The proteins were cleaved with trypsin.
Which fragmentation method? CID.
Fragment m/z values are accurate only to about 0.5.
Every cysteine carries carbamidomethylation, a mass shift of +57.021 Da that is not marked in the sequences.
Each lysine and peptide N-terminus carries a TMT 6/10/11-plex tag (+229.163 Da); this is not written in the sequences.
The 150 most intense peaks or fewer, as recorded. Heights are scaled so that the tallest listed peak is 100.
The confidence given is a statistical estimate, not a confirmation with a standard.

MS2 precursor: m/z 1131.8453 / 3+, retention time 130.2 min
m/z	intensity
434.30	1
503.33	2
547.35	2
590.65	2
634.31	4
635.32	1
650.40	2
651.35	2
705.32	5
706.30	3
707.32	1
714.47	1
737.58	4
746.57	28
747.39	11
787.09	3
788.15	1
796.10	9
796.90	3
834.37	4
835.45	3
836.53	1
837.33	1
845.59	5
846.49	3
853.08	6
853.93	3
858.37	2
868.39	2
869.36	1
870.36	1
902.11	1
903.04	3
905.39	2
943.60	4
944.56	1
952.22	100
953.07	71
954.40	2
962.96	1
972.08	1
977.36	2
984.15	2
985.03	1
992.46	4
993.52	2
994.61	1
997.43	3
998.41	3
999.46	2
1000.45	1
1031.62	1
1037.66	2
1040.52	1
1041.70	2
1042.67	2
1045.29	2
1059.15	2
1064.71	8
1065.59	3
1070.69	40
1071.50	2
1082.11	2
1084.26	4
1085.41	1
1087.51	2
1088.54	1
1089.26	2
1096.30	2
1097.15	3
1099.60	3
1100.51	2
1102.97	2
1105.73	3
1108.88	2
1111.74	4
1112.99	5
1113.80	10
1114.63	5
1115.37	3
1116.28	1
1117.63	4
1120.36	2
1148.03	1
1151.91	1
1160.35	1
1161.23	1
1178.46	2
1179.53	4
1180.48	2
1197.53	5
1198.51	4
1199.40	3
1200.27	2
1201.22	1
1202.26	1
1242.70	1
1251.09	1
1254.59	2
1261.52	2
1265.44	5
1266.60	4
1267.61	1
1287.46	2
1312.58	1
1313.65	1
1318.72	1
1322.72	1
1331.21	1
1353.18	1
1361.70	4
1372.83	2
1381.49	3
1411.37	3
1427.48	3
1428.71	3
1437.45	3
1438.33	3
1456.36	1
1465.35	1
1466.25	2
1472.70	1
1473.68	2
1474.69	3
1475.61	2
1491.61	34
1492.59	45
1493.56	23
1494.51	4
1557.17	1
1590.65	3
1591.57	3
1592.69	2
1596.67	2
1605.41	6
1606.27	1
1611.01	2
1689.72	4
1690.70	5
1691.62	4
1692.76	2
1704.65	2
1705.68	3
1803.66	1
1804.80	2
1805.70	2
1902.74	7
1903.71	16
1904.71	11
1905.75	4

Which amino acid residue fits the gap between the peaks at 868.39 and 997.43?
The two peaks differ by 129.04; this matches glutamate (E), residue mass 129.04.

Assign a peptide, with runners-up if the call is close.
DSAFSMESIDDYVNVPESGESAEASLDGSR [confident]

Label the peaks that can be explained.
634.31 y6
635.32 y6 13C
650.40 b4
705.32 y7
746.57 y15++
796.10 y16++
834.37 y8
835.45 y8 13C
853.08 y17++
868.39 b6
869.36 b6 13C
905.39 y9
952.22 b15++
992.46 y10
993.52 y10 13C
997.43 b7
1064.71 b17++
1178.46 y12
1179.53 b9-H2O
1180.48 b9-H2O 13C
1197.53 b9
1198.51 b9 13C
1265.44 y13
1266.60 y13 13C
1427.48 b11
1491.61 y15
1689.72 b13
1902.74 b15

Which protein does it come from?
Linker for activation of T-cells family member 1 (LAT, O43561), residues 189 to 218.

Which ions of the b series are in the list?
b4, b6, b7, b9, b11, b13, b15 and b17.

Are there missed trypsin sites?
Missed sites: 0.